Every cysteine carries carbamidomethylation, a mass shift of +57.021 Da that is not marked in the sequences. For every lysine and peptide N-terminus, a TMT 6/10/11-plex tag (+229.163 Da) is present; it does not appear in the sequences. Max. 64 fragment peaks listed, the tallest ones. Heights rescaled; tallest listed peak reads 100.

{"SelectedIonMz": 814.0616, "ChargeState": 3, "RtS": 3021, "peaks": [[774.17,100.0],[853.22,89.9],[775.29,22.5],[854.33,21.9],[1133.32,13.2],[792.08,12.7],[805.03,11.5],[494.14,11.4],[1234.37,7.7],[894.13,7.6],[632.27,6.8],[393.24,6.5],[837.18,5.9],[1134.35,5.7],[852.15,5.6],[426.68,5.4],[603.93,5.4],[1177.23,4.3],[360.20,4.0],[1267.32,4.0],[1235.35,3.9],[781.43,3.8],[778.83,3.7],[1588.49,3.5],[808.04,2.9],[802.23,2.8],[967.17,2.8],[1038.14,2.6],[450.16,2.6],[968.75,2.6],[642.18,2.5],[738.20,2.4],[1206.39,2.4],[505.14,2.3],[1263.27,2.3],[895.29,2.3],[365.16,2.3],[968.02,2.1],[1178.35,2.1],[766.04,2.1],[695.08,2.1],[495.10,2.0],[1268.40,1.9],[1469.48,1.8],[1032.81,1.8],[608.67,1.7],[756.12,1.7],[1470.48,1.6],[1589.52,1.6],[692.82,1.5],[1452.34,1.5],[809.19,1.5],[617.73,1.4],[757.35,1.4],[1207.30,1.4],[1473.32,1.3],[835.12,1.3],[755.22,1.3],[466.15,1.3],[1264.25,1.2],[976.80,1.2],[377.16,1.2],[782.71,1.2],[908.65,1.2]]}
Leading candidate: GYVCGAGPGEGPAADPLHQAMR
Posterior probability: 99%
Mods: only the fixed ones
Molecular formula: C101[13C]4H163N30[15N]O32S2
Error: +0.1 ppm
Matched intensity: 45%
Cleavages seen: 12 of 21
Measured neutral mass: 2439.163 Da
Stretches of unproven order: G1-Y2, V3-G5, P8-E10, P12-A13, P16-L17, Q19-M21
Peak annotations: y4 505.14, y5 642.18, y7 852.15, y7^2 426.68, y8 967.17, y9 1038.14, y11 1206.39, y12 1263.27, y12^2 632.27, y15^2 774.17, y16^2 802.23, b2 450.16, b5 766.04, b6 837.18, b7 894.13, b10 1177.23, b11 1234.37, b15 1588.49, b18^2 968.75, b21^2 1133.32, b7 13C 895.29, y8 13C 968.02, b10 13C 1178.35, y11 13C 1207.30, b11 13C 1235.35, y12 13C 1264.25, b15 13C 1589.52

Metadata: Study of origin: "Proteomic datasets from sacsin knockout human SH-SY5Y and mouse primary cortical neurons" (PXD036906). Sample from Mus musculus. The peptides come from proteins digested with trypsin. Fragmented by CID. Fragment m/z values are accurate only to about 0.5.